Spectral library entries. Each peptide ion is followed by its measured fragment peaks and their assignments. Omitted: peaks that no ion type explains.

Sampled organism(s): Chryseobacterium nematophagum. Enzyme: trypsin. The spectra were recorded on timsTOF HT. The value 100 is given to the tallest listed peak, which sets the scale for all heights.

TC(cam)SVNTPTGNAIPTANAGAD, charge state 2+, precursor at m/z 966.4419
384.189 3 internal-PTAN
430.177 2 b4-H2O
447.185 3 y5
455.225 5 internal-PTANA
512.248 3 internal-PTANAG
518.223 3 y6
554.298 5 internal-PTGNAI
562.232 3 b5
645.268 5 b6-H2O
663.280 10 b6
698.312 3 y8-H2O
699.296 6 y8-NH3
716.323 100 y8
829.408 4 y9
861.372 1 b8
900.446 2 y10
918.407 1 b9
1032.442 1 b10
1071.507 1 y12
1085.473 2 b11-H2O
1086.449 2 b11-NH3
1103.476 7 b11
1188.571 2 a12
1198.550 14 b12-H2O
1199.537 6 b12-NH3
1216.565 34 b12
1251.581 1 y14-H2O
1269.606 5 y14
1370.659 2 y15
1467.691 1 b15-H2O
1484.693 3 y16
1599.738 1 b16
1653.759 1 b17-NH3
1670.783 6 b17
1780.836 2 b19-H2O
Confidence: 0.99